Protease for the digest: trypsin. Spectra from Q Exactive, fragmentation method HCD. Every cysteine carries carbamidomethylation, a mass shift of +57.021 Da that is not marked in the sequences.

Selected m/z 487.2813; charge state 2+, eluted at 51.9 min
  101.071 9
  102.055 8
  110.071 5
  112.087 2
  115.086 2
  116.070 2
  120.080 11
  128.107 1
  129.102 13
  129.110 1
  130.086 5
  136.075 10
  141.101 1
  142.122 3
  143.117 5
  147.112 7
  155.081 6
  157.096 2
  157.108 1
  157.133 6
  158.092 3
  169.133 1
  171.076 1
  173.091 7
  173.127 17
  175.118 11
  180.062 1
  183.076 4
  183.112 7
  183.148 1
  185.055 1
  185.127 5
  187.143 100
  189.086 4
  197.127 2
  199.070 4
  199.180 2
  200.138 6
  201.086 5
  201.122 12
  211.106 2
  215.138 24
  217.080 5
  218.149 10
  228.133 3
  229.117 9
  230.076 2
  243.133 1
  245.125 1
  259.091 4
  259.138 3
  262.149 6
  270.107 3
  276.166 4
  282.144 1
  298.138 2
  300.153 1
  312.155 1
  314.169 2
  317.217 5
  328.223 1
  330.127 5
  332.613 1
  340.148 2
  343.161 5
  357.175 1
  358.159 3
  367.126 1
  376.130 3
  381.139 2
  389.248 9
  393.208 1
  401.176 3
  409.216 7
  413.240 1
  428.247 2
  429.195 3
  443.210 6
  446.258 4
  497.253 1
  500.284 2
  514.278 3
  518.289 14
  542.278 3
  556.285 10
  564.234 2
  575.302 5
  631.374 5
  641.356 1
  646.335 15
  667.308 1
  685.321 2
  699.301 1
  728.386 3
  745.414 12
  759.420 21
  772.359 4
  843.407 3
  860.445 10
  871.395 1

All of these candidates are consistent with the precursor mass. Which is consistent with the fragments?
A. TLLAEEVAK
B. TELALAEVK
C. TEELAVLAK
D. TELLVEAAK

Candidate A. Ion matches (b and y): 9 for A, 3 for B, 2 for C and 2 for D.

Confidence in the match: secure
Fragment annotation: 187.143 [a2], 215.138 [b2], 759.420 [y7], 646.335 [y6], 129.102 [y1-H2O], 201.122 [y2-NH3], 218.149 [y2], 102.055 [immonium E], 147.112 [y1], 443.210 [internal LAEE], 200.138 [y2-H2O], 330.127 [internal AEE], 130.086 [y1-NH3], 575.302 [y5], 317.217 [y3], 446.258 [y4], 429.195 [internal AEEV], 358.159 [internal EEV], 314.169 [internal LAE], 340.148 [internal EEV-H2O], 197.127 [b2-H2O], 428.247 [y4-H2O], 282.144 [internal EVA-H2O], 300.153 [internal EVA], 328.223 [b3]